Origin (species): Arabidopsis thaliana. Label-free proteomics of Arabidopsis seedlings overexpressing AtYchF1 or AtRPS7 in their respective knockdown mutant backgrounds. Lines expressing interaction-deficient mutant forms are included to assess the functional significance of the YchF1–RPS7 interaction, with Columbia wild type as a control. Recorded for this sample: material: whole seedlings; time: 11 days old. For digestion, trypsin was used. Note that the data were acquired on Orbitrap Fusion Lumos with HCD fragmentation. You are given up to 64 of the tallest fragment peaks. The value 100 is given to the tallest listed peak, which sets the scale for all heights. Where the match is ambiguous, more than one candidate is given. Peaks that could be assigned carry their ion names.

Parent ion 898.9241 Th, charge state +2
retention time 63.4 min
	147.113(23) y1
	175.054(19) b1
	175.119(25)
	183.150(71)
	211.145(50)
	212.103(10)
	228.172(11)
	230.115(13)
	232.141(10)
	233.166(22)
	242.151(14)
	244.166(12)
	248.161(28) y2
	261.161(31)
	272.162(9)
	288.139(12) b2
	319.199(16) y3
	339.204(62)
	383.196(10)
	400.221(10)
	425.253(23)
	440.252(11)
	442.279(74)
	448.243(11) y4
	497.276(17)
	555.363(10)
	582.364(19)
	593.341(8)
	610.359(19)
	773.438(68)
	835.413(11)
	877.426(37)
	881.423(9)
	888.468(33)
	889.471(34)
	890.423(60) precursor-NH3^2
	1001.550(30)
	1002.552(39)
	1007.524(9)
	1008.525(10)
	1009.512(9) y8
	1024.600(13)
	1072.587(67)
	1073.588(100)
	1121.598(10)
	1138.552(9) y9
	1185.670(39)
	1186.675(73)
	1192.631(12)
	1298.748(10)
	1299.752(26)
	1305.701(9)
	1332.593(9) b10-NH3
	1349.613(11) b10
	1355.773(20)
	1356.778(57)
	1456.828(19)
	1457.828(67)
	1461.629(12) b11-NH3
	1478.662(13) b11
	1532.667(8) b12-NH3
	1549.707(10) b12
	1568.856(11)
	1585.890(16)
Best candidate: [+43.0058]-MLEEIEREFEEATK (0.65)